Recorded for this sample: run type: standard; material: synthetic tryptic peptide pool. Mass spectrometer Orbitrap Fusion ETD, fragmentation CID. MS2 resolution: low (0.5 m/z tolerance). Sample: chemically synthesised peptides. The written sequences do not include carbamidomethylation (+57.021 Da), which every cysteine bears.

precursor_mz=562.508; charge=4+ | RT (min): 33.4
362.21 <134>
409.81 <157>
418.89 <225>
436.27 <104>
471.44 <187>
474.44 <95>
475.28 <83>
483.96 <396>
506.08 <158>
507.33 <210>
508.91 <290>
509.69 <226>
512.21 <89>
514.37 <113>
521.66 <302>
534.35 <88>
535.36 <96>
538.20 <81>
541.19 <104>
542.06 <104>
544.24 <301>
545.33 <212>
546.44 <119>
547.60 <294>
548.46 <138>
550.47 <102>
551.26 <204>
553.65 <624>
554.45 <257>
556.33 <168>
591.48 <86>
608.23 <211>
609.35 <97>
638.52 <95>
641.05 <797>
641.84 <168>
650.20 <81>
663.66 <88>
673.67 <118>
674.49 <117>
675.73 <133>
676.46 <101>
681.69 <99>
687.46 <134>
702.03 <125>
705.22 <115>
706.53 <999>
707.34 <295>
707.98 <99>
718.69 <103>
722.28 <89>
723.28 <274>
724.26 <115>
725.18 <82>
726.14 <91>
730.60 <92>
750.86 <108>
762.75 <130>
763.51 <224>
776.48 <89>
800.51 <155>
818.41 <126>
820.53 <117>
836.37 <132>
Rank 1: GFPYGHLHASNVMLDGDTCR
How sure: confident
Elemental formula: C96H143N29O30S2; Monoisotopic mass: 2245.9997 Da; Share of listed intensity explained: 26%; Cleavages seen: 6 of 19; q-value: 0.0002; Residues the ladder does not order: G1-V12, T18-R20
Marked peaks: 436.27 (y3+), 551.26 (y4+), 608.23 (y5+), 609.35 (y5+ isotope), 641.05 (b12++), 706.53 (b13++), 723.28 (y6+), 724.26 (y6+ isotope), 820.53 (b15++), 836.37 (y7+)